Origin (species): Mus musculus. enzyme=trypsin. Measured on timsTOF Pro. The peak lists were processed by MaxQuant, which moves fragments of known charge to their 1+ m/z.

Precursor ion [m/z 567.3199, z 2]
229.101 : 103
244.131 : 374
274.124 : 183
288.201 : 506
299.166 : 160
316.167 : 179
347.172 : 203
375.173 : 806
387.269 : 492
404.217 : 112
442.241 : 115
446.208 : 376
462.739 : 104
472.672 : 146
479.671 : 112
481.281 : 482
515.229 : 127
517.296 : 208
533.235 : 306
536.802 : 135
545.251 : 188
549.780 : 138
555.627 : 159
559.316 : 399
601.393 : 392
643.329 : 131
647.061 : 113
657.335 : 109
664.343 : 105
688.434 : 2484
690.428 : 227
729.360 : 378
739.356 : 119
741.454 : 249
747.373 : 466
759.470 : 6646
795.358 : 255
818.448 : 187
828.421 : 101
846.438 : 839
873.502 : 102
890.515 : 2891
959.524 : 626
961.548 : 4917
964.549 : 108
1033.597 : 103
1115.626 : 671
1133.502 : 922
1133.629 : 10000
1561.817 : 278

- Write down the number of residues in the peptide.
  Length: 10 residues.

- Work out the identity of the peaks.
  1133.629 (p), 759.470 (y6), 961.548 (y8), 890.515 (y7), 688.434 (y5), 846.438 (b8), 375.173 (b4), 959.524 (b9), 288.201 (y2), 387.269 (y3), 481.281 (y8^2), 747.373 (b7), 601.393 (y4), 729.360 (b7-H2O), 446.208 (b5), 244.131 (b3), 533.235 (b6), 741.454 (y6-H2O), 347.172 (a4), 818.448 (a8), 274.124 (internal AAM), 515.229 (b6-H2O), 873.502 (y7-NH3), 828.421 (b8-H2O)

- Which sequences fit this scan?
  TAAMASK(hib)VIR (prob. 90%)

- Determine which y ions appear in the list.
  y2, y3, y4, y5, y6, y7 and y8.

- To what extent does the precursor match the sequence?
  m/z (calc) = 567.3210; error = -1.9 ppm.